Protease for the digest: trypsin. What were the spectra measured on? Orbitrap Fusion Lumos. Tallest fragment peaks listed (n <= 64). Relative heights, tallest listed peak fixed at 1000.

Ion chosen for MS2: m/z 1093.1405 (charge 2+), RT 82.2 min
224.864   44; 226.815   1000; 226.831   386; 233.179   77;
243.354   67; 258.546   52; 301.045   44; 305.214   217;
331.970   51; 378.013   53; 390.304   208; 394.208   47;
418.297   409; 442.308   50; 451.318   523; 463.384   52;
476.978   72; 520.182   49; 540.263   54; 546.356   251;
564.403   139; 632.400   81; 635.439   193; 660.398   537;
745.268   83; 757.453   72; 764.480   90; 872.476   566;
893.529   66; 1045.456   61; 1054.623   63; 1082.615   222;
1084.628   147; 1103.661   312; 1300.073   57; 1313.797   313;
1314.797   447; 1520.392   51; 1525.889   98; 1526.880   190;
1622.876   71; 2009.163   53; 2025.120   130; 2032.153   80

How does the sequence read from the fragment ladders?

The 2+ precursor at m/z 1093.1405 corresponds to a neutral mass of 2184.266 Da.

In the y series, reading runs from the C-terminus and begins at water plus a proton (19.018):
y1 451.318: +432.300 = K(+304.21)
y2 564.403: +113.085 = L/I
y3 635.439: +71.036 = A
y4 764.480: +129.041 = E
y5 893.529: +129.049 = E
y7 1103.661: +210.132 = a gap that fits L/I + P (order open)
y9 1313.797: +210.136 = a gap that fits L/I + P (order open)
y11 1525.889: +212.092 = a gap that fits D + P (order open)
From: last y ion; to: whole peptide (MH+); difference: 659.38 = an unread stretch

The b series is read from the N-terminus and starts from a proton (1.007):
b1 418.297: +417.290 = L/I with the terminal +304.21
b2 546.356: +128.059 = Q
b3 660.398: +114.042 = N
b4 757.453: +97.055 = P
b5 872.476: +115.023 = D
b7 1082.615: +210.139 = a gap that fits L/I + P (order open)

Sequence with mass gaps: [+304.2071]-LQNPD<210.139><210.132>EEALK[+304.2071]. L = Leu or Ile.

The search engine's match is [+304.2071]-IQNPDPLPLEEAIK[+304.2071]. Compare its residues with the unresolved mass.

PL accounts for the 210.139 gap (calc. 210.137).
PL accounts for the 210.132 gap (calc. 210.137).
The peptide's calculated mass is 2184.265 Da.

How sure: 99%
Ion assignments: 451.32 is y1 | 564.40 is y2 | 635.44 is y3 | 764.48 is y4 | 893.53 is y5 | 1103.66 is y7 | 1313.80 is y9 | 1525.89 is y11 | 418.30 is b1 | 546.36 is b2 | 660.40 is b3 | 757.45 is b4 | 872.48 is b5 | 1082.62 is b7 | 390.30 is a1 | 632.40 is a3 | 1054.62 is a7 | 1084.63 is precursor-17^2+ | 540.26 is int(PLEEA) | 305.21 is intact tag | 1314.80 is y9 M+1